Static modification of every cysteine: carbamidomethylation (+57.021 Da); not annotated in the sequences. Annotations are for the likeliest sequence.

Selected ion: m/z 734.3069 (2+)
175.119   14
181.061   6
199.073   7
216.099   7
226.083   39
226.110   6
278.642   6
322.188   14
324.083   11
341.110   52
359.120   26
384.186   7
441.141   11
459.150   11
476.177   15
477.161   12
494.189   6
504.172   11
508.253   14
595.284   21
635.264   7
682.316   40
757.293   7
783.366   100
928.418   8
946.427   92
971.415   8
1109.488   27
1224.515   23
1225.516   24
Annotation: 175.119 (y1+ +R) | 322.188 (y2+ +F) | 508.253 (y4+ +GE) | 595.284 (y5+ +S) | 682.316 (y6+ +S) | 783.366 (y7+ +T) | 946.427 (y8+ +Y) | 1109.488 (y9+ +Y) | 1224.515 (y10+ +D) | 359.120 (b3+ +END) | 928.418 (y8-H2O+) | 226.083 (b2-H2O+) | 341.110 (b3-H2O+) | 504.172 (b4-H2O+) | 216.099 (a2+) | 1225.516 (y10+ isotope)
Peptide call: ENDYYTSSGEFR (prob. 99%)
Mods: none
Formula: C63H86N16O25
Theoretical neutral mass: 1466.5950 Da
Mass error: +2.9 ppm
Explained intensity: 81%
Bonds covered: 9 of 11
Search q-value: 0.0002
Observed mass: 1466.599 Da
Order taken from the database: E1-N2, G9-E10

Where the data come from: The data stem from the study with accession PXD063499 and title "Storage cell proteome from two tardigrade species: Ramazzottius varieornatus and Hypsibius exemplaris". The study's record names Ramazzottius varieornatus and Hypsibius exemplaris. Recorded for this sample: material: storage cells; treatment: starved 48 h. Digestion was done with trypsin. For these measurements the instrument was Orbitrap Exploris 480 and fragmentation was done by HCD.